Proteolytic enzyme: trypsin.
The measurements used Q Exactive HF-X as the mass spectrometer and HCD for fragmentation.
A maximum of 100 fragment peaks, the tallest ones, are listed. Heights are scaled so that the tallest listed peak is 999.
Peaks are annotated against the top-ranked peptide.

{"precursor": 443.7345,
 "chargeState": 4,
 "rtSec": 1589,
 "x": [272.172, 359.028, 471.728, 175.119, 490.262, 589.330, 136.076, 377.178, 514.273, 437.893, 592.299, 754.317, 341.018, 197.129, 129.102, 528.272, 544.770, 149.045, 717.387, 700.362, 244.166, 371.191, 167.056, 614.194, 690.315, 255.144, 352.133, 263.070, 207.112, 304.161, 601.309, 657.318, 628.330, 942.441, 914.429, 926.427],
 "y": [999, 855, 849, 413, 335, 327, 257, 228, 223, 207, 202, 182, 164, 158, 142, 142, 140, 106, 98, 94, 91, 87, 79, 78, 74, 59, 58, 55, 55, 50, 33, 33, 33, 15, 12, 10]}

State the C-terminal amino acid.
Arginine [R].

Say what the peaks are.
y1 +R = 175.119 | y3 +SD = 377.178 | y4 +L = 490.262 | y5 +V = 589.330 | y6 +Q = 717.387 | b6(2+) = 371.191 | b8 +SN = 942.441 | b8(2+) = 471.728 | b9(2+) +I = 528.272 | b10(2+) +Q = 592.299 | y6-17 = 700.362

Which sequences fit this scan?
RRANENSNIQVLSDR, confident

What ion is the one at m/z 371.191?
m/z 371.191 is b6(2+): the first 6 residues (RRANEN), charge 2+.

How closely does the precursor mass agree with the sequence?
The expected m/z is 443.7344, making the error +0.2 ppm.

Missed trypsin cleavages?
Count: 2. Location: after R1 and R2.

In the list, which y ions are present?
y1, y3, y4, y5 and y6.